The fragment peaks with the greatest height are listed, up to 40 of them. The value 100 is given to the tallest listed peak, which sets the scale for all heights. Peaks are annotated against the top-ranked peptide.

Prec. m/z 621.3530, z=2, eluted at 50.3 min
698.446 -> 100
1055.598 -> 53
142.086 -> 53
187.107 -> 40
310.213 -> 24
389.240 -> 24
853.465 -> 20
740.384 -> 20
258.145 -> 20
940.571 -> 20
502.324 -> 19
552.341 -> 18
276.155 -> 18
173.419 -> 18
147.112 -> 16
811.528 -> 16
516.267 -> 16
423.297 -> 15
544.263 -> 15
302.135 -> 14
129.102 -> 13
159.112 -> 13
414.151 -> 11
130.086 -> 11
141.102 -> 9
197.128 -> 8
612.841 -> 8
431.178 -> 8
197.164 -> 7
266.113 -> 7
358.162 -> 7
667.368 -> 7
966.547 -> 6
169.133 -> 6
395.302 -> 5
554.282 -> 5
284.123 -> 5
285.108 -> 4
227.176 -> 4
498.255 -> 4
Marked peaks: 147.112 y1, 276.155 y2, 389.240 y3, 502.324 y4, 698.446 y6, 811.528 y7, 940.571 y8, 1055.598 y9, 302.135 b2, 431.178 b3, 544.263 b4, 740.384 b6, 853.465 b7, 966.547 b8, 129.102 y1-H2O, 130.086 y1-NH3, 258.145 y2-H2O, 284.123 b2-H2O, 285.108 b2-NH3, 414.151 b3-NH3, 159.112 a1, 516.267 a4, 612.841 precursor-NH3^2, 169.133 int(PV-CO), 197.128 int(PV), 227.176 int(LL), 310.213 int(IPV), 358.162 int(DEI), 423.297 int(IPVL), 552.341 int(PVLLE)
Leading candidate: K[+58.0055]DEIPVLLEK
Reliability: 0.75
Runners-up: -
Precursor neutral mass: 1240.691 Da

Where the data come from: Source species: Saccharomyces cerevisiae. Sample conditions: strain: BY4741; material: cell lysate; genotype: Asc1-3xFLAG tagged; treatment: heat shock 42°C; time: 1 h; medium: YPD; extract: anti-FLAG immunoprecipitation. The sample was digested using trypsin. The experiment used Orbitrap Fusion as its mass spectrometer.